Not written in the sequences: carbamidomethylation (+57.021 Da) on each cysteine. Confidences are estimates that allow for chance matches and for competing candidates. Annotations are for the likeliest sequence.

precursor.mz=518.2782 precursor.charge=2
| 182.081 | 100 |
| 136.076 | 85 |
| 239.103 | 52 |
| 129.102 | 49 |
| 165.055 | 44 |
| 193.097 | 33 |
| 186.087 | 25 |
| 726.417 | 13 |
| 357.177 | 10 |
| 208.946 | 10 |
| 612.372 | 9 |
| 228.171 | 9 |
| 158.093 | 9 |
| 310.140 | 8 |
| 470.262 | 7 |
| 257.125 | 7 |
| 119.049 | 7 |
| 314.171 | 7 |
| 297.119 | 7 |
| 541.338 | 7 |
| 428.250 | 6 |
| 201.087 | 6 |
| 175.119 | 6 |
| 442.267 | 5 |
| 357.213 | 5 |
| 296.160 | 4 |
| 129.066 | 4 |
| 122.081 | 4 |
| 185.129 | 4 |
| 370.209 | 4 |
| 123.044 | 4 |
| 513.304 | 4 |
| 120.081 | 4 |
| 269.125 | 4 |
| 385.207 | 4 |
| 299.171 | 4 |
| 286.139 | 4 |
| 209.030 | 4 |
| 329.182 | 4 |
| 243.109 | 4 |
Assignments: 182.081 [y1], 136.076 [immonium Y], 239.103 [y2], 186.087 [int. AN], 726.417 [b7], 612.372 [b6], 228.171 [b2], 158.093 [int. AN-CO], 310.140 [y3], 257.125 [int. ANA], 314.171 [int. EAL], 541.338 [b5], 428.250 [b4], 201.087 [int. EA], 442.267 [int. KEAL], 357.213 [b3], 296.160 [int. EAL-H2O], 129.066 [int. AG], 185.129 [int. AL], 370.209 [int. ALAN], 385.207 [int. EALA], 299.171 [int. LAN], 329.182 [int. KEA], 243.109 [int. NAG]
ID: VKEALANAGY
Match probability: 0.99
Precursor error: +2.1 ppm
Explained intensity: 66%
Bond coverage: 8 of 9
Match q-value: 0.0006
Order not shown by the fragments: V1-K2

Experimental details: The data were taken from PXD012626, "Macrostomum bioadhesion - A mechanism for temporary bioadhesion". Organism: Macrostomum lignano. Sample conditions: strain: DV1. The protease used was trypsin. Instrument: Q Exactive; fragmentation: HCD.